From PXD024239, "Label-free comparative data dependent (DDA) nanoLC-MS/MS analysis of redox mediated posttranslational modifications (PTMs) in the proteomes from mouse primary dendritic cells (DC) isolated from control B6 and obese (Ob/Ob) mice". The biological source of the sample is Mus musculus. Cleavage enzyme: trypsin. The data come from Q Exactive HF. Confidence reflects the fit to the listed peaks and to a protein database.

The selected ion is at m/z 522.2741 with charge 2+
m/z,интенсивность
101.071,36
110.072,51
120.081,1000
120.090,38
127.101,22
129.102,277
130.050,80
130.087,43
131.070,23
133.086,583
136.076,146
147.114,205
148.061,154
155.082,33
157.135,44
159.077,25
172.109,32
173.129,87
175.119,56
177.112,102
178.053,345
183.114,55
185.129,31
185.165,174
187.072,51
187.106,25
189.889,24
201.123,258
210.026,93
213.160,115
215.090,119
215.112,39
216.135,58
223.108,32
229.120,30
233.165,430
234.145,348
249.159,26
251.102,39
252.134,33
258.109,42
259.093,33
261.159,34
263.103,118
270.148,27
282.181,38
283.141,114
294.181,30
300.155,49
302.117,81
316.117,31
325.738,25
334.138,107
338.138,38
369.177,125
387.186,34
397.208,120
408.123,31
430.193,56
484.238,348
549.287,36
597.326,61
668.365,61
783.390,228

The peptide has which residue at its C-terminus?
Residue: lysine (K).

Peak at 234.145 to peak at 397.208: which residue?
They sit 163.063 apart, and that matches tyrosine (Y) (residue mass 163.063).

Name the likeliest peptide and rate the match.
IFDAISYSK, high

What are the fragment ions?
147.114 [y1 +K] | 234.145 [y2 +S] | 397.208 [y3 +Y] | 484.238 [y4 +S] | 597.326 [y5 +I] | 668.365 [y6 +A] | 783.390 [y7 +D] | 261.159 [b2 +IF] | 129.102 [y1-18] | 130.087 [y1-17] | 216.135 [y2-18] | 233.165 [a2] | 157.135 [internal AI-28] | 159.077 [internal DA-28] | 173.129 [internal IS-28] | 183.114 [internal IS-18] | 185.129 [internal AI] | 187.072 [internal DA] | 201.123 [internal IS] | 223.108 [internal SY-28] | 251.102 [internal SY] | 263.103 [internal FD] | 300.155 [internal DAI] | 334.138 [internal FDA] | 338.138 [internal SYS] | 387.186 [internal DAIS] | 120.081 [immonium F] | 136.076 [immonium Y]